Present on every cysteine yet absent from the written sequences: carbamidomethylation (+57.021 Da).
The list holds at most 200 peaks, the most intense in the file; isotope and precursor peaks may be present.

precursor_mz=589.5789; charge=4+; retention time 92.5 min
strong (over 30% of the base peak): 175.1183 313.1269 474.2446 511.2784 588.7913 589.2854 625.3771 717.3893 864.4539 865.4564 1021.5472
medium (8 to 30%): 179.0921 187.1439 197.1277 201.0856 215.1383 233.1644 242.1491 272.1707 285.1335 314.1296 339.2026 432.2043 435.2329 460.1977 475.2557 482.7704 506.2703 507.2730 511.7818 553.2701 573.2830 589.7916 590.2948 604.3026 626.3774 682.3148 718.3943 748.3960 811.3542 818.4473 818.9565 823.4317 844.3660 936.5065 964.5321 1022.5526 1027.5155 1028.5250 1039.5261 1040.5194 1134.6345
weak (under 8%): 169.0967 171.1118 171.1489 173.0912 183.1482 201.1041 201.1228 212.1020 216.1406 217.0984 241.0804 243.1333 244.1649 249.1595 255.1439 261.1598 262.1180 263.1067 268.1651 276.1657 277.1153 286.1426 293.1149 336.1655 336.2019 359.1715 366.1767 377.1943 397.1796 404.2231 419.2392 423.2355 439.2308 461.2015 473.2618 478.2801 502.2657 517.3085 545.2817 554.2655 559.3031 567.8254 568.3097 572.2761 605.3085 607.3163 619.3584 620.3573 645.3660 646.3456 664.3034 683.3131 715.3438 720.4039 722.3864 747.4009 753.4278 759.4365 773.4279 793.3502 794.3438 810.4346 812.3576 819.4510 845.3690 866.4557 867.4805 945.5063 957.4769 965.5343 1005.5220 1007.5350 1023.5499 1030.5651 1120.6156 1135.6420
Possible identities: {"ITAPTHVPLQYIGPNQPQKPR": "99%"}
Modifications: none
Theoretical neutral mass: 2354.2859 Da
Precursor error: +0.3 ppm
Explained intensity: 30%
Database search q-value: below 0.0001
Protein match: Serine--tRNA ligase, mitochondrial (Sars2, Q9JJL8)
Species: Mus musculus
Neutral mass: 2354.286 Da
Residues whose order the peaks leave open: I1-T2, A3-T5, H6-V7, P8-Y11, P17-K19
Interpreted peaks:
175.1183,y1
272.1707,y2
625.3771,y5
753.4278,y6
867.4805,y7
964.5321,y8
482.7704,y8²⁺
1021.5472,y9
511.2784,y9²⁺
1134.6345,y10
567.8254,y10²⁺
818.4473,y14²⁺
936.5065,y16²⁺
215.1383,b2
720.4039,b7
255.1439,y2-NH3
559.3031,y10-NH3²⁺
197.1277,b2-H2O
268.1651,b3-H2O
187.1439,a2
336.1655,int. PTH
339.2026,int. PLQ
397.1796,int. GPNQ
435.2329,int. PTHV
502.2657,int. PLQY
645.3660,int. PTHVPL
216.1406,b2+i
511.7818,y9²⁺+i
626.3774,y5+i
965.5343,y8+i
1022.5526,y9+i
1023.5499,y9+2i
1135.6420,y10+i

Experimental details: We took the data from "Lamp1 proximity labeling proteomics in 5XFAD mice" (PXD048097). Organism of origin: Mus musculus. Protease: trypsin. Spectra were acquired by HCD fragmentation; the instrument was Q Exactive.